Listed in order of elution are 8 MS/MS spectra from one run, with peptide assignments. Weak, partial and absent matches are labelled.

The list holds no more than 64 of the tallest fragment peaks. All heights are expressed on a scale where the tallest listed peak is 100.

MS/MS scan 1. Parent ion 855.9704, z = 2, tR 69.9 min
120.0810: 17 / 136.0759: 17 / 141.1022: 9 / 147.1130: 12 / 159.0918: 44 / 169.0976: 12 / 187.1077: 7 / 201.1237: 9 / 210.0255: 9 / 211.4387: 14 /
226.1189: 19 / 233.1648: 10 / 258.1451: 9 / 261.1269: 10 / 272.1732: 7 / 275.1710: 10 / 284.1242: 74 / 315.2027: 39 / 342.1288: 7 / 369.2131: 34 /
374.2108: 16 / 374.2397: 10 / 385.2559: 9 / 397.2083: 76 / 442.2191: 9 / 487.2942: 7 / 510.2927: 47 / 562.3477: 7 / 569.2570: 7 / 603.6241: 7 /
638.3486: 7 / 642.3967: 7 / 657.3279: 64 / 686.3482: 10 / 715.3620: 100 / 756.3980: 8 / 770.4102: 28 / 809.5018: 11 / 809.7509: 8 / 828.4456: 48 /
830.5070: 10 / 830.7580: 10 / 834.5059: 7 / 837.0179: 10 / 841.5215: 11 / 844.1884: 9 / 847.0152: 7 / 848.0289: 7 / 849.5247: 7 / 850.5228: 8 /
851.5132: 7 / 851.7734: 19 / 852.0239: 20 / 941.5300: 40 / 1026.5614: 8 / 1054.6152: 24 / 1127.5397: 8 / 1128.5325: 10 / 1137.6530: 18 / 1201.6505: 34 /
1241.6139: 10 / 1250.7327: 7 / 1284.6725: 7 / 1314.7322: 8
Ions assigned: 141.10 [a2], 147.11 [y1], 169.10 [b2], 258.15 [y2-NH3], 261.13 [internal-IM[Oxidation]], 275.17 [y2], 284.12 [b3], 342.13 [internal-PDE], 369.21 [a4], 374.21 [internal-LIM[Oxidation]], 374.24 [y3], 397.21 [b4], 487.29 [internal-LIM[Oxidation]I], 510.29 [b5], 569.26 [internal-PDEVQ], 657.33 [b6], 715.36 [y6], 770.41 [b7], 828.45 [y7], 941.53 [y8], 1054.62 [y9], 1137.65 [y10-CH4SO], 1201.65 [y10], 1250.73 [y11-CH4SO], 1314.73 [y11]
Interpretation: [Delta:H(2)C(2)]-AADLIM[Oxidation]ILLPDEVQK
Match probability: 0.90
Runners-up: n/a

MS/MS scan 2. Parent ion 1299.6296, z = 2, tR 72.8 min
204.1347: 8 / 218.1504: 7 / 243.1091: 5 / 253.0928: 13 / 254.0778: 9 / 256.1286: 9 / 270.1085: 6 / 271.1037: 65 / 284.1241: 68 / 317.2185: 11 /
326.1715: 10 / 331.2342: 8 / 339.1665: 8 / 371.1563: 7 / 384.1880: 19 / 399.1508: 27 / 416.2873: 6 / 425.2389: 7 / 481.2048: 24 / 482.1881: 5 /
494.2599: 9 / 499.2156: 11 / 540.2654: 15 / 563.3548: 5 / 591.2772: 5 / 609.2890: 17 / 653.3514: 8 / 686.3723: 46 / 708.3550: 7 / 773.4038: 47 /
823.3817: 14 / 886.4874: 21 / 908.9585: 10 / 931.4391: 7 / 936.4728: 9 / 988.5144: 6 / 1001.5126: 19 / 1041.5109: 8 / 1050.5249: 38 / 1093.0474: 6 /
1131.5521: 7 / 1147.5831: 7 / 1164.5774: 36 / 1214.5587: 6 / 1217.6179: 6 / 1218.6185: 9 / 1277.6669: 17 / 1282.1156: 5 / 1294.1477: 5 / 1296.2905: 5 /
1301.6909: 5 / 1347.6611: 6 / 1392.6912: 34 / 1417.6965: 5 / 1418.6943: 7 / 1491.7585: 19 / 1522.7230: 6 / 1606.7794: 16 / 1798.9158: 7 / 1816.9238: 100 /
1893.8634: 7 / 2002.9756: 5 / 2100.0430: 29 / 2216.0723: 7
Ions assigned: 218.15 [y2], 243.11 [a2], 253.09 [b2-H2O], 254.08 [b2-NH3], 270.11 [internal-DPG], 271.10 [b2], 284.12 [internal-PGE], 326.17 [internal-IDP], 331.23 [y3], 384.19 [b3], 399.15 [internal-DPGE], 425.24 [internal-PLDV], 481.20 [b4-H2O], 482.19 [b4-NH3], 494.26 [internal-PGEPL], 499.22 [b4], 540.27 [internal-PLDVD], 609.29 [internal-PGEPLD], 653.35 [internal-PLDVDI], 686.37 [y6], 773.40 [y7], 886.49 [y8], 908.96 [y16²⁺], 1001.51 [y9], 1041.51 [y19-H2O²⁺], 1050.52 [y19²⁺], 1164.58 [y10], 1277.67 [y11], 1392.69 [y12], 1491.76 [y13], 1606.78 [y14], 1798.92 [y16-H2O], 1816.92 [y16], 2002.98 [y18], 2100.04 [y19]
Interpretation: [Formyl]-NQIDPGEPLDVDIYDLSPEELAK
Match probability: 0.30
Runners-up: something unlisted 0.70

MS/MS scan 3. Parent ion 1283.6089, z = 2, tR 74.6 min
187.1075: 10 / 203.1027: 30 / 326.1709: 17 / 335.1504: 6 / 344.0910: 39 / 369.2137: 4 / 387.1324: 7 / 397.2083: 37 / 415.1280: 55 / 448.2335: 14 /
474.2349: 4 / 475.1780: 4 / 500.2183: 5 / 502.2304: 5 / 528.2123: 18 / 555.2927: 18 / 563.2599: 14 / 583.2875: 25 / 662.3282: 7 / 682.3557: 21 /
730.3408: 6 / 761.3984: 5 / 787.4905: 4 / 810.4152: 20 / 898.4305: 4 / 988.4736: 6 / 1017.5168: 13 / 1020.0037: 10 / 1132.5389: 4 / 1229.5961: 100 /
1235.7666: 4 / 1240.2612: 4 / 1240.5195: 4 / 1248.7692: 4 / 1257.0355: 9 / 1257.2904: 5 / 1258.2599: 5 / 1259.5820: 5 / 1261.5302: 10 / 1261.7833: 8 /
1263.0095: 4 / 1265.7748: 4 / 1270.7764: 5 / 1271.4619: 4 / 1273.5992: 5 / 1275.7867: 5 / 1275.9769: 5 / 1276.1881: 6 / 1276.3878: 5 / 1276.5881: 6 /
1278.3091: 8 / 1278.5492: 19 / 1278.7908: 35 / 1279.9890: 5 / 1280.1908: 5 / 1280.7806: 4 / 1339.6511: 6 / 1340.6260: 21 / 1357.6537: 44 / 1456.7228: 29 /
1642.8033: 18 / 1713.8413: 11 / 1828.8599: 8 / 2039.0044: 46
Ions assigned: 326.17 [internal-PLD], 335.15 [y2], 344.09 [b3], 387.13 [a4], 397.21 [internal-PLDA], 415.13 [b4], 448.23 [y3], 500.22 [a5], 528.21 [b5], 563.26 [y4], 583.29 [internal-PLDAW], 662.33 [y5], 682.36 [internal-PLDAWV], 761.40 [y6], 1017.52 [y8], 1020.00 [y17²⁺], 1132.54 [y9], 1229.60 [y10], 1339.65 [y11-H2O], 1340.63 [y11-NH3], 1357.65 [y11], 1456.72 [y12], 1642.80 [y13], 1713.84 [y14], 1828.86 [y15], 2039.00 [y17]
Interpretation: C[Pyro-carbamidomethyl]EAAIPLDAWVQPDQQVVDLC[Carbamidomethyl]R
Match probability: 0.70
Runners-up: something unlisted 0.30

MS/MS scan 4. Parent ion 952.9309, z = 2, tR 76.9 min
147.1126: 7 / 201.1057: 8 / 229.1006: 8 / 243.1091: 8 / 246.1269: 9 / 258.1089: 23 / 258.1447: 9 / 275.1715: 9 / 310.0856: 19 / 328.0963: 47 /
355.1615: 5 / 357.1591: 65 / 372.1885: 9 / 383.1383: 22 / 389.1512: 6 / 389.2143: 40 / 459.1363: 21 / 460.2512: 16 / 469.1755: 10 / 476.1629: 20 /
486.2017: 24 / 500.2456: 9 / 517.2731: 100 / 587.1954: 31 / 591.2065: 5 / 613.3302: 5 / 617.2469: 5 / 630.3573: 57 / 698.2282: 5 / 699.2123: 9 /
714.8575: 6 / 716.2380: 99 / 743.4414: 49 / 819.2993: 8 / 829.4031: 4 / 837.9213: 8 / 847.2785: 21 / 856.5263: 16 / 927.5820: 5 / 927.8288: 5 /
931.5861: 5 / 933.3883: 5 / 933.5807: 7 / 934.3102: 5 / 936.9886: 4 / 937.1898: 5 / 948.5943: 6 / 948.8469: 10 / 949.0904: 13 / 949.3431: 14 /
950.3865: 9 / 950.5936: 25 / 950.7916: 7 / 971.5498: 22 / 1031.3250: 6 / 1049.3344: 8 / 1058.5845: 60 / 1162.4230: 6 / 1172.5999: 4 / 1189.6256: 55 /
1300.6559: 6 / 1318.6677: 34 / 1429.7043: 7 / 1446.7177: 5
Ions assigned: 147.11 [y1], 201.11 [internal-PM-CO], 229.10 [internal-PM], 243.11 [internal-NQ], 258.11 [internal-QE], 258.14 [y2-NH3], 275.17 [y2], 310.09 [b3-H2O], 328.10 [b3], 357.16 [internal-PMQ], 372.19 [y3-NH3], 389.15 [internal-MQE], 389.21 [y3], 459.14 [b4], 460.25 [y4], 486.20 [internal-PMQE], 500.25 [y5-NH3], 517.27 [y5], 587.20 [b5], 613.33 [y6-NH3], 617.25 [internal-PMQEM], 630.36 [y6], 698.23 [b6-H2O], 699.21 [b6-NH3], 714.86 [y13-H2O²⁺], 716.24 [b6], 743.44 [y7], 829.40 [y15-NH3²⁺], 837.92 [y15²⁺], 847.28 [b7], 856.53 [y8], 934.31 [b8], 971.55 [y9], 1031.33 [b9-H2O], 1049.33 [b9], 1058.58 [y10], 1162.42 [b10], 1172.60 [y11-NH3], 1189.63 [y11], 1300.66 [y12-H2O], 1318.67 [y12], 1429.70 [y13-NH3], 1446.72 [y13]
Interpretation: C[Pyro-carbamidomethyl]SPMQEMSDILLGANQK
Match probability: 0.75
Runners-up: something unlisted 0.25

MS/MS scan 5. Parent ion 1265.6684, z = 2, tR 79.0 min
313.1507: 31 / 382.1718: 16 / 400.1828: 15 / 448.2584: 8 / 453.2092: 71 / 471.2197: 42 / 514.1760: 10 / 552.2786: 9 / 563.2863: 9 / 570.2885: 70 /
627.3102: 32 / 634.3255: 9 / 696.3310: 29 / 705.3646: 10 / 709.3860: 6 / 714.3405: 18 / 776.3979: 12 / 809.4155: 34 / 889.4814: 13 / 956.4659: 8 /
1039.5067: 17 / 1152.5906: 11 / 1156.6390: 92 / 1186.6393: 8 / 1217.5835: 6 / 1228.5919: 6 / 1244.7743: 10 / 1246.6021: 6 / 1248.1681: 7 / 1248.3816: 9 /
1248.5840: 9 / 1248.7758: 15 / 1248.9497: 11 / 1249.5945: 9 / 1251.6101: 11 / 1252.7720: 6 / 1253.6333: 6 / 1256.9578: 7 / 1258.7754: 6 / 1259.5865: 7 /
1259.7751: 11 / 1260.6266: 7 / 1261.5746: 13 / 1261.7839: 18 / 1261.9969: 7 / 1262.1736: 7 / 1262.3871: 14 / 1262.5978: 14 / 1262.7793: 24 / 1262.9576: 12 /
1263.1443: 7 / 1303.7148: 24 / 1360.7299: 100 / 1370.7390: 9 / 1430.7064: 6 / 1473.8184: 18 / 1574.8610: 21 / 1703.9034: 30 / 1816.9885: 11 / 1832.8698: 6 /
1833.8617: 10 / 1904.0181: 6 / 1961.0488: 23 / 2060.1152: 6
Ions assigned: 313.15 [b3], 382.17 [b4-H2O], 400.18 [b4], 448.26 [y4], 453.21 [b5-H2O], 471.22 [b5], 552.28 [b6-H2O], 563.29 [y5], 570.29 [b6], 627.31 [b7], 634.33 [y6], 696.33 [b8-H2O], 705.36 [y7], 714.34 [b8], 776.40 [y8], 809.42 [b9-H2O], 889.48 [y9], 956.47 [b10], 1039.51 [b11-H2O], 1152.59 [b12-H2O], 1156.64 [y12], 1303.71 [y13], 1360.73 [y14], 1473.82 [y15], 1574.86 [y16], 1703.90 [y17], 1816.99 [y18], 1904.02 [y19], 1961.05 [y20], 2060.12 [y21]
Interpretation: [Delta:H(2)C(2)]-SAQSAVGSIETIGFPGILAAADAMVK
Match probability: 0.90
Runners-up: n/a

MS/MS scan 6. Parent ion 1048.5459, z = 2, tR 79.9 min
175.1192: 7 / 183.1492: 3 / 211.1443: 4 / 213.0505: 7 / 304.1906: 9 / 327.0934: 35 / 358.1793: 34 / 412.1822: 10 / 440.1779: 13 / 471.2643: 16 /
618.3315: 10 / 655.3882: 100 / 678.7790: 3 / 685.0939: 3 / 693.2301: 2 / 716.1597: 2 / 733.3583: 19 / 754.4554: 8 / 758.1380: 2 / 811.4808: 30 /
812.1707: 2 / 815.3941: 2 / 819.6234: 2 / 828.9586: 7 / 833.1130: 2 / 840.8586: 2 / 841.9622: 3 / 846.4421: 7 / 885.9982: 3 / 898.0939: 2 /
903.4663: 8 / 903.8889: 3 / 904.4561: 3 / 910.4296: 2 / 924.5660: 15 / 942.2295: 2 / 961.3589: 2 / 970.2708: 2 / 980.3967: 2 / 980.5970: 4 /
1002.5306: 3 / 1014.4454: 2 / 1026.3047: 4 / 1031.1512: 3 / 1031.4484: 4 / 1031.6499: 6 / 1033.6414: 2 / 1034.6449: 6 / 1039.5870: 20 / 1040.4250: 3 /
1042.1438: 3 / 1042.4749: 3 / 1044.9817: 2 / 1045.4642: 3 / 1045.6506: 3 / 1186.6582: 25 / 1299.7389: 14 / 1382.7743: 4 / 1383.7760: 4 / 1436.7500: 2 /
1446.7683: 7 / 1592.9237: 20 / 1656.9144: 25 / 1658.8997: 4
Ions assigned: 175.12 [y1], 183.15 [internal-IP-CO], 211.14 [internal-IP], 213.05 [b2], 327.09 [b3], 358.18 [internal-PIM[Oxidation]], 412.18 [a4], 440.18 [b4], 471.26 [internal-IPIM[Oxidation]], 618.33 [internal-PIM[Oxidation]IF], 655.39 [y6], 733.36 [internal-PIM[Oxidation]IFD], 754.46 [y7], 811.48 [y8], 828.96 [y15²⁺], 910.43 [b8], 924.57 [y9], 1039.59 [y10], 1186.66 [y11], 1299.74 [y12], 1382.77 [y13-CH4SO], 1383.78 [y13-CH4SO 13C], 1446.77 [y13], 1592.92 [y15-CH4SO], 1656.91 [y15]
Interpretation: DN[Ammonia-loss]NIPIM[Oxidation]IFDLGVPGNIVR
Match probability: 0.60
Runners-up: DNN[Ammonia-loss]IPIM[Oxidation]IFDLGVPGNIVR 0.10; something unlisted 0.30
The site of the modification is ambiguous.

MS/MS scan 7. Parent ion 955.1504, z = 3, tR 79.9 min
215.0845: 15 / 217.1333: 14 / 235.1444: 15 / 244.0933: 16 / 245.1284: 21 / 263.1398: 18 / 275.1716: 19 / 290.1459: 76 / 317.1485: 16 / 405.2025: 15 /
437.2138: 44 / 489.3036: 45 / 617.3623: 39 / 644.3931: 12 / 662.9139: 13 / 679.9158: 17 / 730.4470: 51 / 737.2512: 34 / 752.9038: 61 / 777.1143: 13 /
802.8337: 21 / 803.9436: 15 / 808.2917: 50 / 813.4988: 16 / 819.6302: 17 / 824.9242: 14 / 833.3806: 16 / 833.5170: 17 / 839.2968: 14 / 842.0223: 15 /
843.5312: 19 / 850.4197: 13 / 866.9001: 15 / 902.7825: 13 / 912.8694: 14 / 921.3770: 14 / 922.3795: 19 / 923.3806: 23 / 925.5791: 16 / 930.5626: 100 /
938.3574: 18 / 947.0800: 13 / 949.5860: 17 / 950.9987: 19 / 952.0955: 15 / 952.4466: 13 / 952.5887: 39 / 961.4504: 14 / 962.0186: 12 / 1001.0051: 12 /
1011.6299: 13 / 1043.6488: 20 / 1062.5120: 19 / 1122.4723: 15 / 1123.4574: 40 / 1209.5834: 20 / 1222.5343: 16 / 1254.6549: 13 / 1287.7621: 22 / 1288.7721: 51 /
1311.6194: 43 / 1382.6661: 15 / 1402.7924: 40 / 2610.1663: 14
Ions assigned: 275.17 [y2], 489.30 [y4], 617.36 [y5], 644.39 [y11²⁺], 730.45 [y6], 843.53 [y7], 930.56 [y8], 1043.65 [y9], 1287.76 [y11], 1402.79 [y12]
Interpretation: MN[Deamidated]NLTDQLDTSVQDPFLSLLQTLQK
Match probability: 0.55
Runners-up: MNN[Deamidated]LTDQLDTSVQDPFLSLLQTLQK 0.20; MNNLTDQ[Deamidated]LDTSVQDPFLSLLQTLQK 0.10; MNNLTDQLDTSVQ[Deamidated]DPFLSLLQTLQK 0.05

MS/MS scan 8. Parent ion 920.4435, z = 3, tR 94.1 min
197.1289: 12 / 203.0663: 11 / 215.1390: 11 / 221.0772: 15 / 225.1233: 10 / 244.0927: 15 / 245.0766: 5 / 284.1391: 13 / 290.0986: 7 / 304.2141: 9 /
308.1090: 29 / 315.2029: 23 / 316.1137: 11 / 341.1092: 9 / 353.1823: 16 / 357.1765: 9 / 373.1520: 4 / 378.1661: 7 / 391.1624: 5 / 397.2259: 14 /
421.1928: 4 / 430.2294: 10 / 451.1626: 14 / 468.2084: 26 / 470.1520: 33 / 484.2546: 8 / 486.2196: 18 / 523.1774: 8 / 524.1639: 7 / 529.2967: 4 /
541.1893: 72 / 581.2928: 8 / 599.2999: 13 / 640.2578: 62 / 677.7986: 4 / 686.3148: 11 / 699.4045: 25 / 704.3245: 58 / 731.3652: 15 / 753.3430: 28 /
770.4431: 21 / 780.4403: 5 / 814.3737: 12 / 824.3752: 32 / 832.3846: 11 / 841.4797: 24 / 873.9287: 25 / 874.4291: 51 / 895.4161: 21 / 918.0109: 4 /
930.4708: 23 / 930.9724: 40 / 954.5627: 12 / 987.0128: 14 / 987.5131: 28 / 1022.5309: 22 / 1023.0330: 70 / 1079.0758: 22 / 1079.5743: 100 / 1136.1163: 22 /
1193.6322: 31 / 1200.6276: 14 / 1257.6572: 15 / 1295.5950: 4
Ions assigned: no ion series assigned
Interpretation: unknown

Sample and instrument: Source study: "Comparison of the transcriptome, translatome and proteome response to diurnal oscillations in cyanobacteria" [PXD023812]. Sample origin: Synechocystis sp. PCC 6803 substr. GT-I. Recorded for this sample: strain: PCC 6803 substrain GT-I; material: cells; medium: BG-11; setting: turbidostat photobioreactor, artificial day-night light regime, 7% CO2. Protease: trypsin. Fragmentation was carried out by HCD, with Q Exactive HF as the instrument.